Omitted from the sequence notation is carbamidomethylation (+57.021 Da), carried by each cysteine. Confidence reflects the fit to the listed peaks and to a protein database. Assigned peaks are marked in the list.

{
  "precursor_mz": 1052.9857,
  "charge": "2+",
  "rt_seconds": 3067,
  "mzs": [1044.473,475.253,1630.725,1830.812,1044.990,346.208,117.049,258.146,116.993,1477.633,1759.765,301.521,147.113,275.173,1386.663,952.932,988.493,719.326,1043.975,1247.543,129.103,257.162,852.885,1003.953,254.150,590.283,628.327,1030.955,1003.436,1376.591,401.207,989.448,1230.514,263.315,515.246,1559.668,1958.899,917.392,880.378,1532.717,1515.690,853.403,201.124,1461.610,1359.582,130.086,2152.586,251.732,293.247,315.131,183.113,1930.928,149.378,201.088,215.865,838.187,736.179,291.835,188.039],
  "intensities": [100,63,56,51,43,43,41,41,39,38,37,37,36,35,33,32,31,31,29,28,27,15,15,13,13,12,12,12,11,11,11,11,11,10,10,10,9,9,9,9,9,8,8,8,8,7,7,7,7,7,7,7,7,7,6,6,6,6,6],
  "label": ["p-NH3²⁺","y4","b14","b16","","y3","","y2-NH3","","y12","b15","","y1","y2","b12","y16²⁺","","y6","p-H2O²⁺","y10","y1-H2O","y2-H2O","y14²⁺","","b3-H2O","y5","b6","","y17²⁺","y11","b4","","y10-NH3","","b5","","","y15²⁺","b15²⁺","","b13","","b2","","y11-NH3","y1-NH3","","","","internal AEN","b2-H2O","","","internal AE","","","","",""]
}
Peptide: VTAENITEQREDEDEAQK 0.99
PTMs: none
Molecular formula: C84H137N25O38
Mass error: +0.6 ppm
Share of listed intensity explained: 71%
Bonds covered: 14 of 17
Protein match: non-specific serine/threonine protein kinase (SLK, E1BQV7)
Location: 524-541
Species: Gallus gallus
Order not fixed by the main ion series: Q9-D12

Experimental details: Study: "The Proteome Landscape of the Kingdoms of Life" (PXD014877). Sample details: organism: Gallus gallus; fraction: high-pH fraction 7. The protein sample was treated with trypsin for digestion. Note that the data were acquired on Q Exactive with HCD fragmentation.